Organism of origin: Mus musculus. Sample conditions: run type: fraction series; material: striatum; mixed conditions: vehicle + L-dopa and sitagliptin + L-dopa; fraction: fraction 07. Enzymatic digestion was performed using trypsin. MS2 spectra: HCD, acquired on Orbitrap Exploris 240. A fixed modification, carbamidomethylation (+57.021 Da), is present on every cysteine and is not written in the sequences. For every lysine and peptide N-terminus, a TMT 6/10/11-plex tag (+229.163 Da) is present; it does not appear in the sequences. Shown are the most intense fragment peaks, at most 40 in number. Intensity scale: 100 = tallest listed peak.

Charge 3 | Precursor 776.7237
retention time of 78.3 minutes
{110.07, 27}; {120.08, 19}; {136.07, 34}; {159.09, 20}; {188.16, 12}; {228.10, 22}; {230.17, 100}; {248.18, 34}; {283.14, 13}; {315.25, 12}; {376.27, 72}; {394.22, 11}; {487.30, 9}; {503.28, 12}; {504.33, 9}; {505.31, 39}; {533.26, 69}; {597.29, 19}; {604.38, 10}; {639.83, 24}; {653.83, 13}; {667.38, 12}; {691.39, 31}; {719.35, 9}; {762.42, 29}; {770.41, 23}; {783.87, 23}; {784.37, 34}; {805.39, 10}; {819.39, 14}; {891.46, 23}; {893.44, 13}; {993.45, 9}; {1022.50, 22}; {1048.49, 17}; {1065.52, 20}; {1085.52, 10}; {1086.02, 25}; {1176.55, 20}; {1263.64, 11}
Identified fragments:
376.27  y1
505.31  y2
691.39  y3
762.42  y4
891.46  y5
1022.50  y6
1263.64  y8
993.45  y13++
503.28  b2
394.22  b4++
1065.52  b6
533.26  b6++
597.29  b7++
653.83  b8++
719.35  b9++
783.87  b10++
819.39  b11++
487.30  y2-H2O
770.41  b4-NH3
1048.49  b6-NH3
1176.55  b7-NH3
315.25  a1
136.07  immonium Y
159.09  immonium W
230.17  intact tag
784.37  b10++ iso1
ID: ICQRYDQLMEAWEK [99%]
Formula: C97[13C]8H164N24[15N]2O29S2 | Matched intensity: 74% | Bonds covered: 11 of 13 | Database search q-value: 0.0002 | Protein: Nuclear receptor corepressor 1 (Ncor1, Q60974) | Protein positions: 307-320 | Taxon: Mus musculus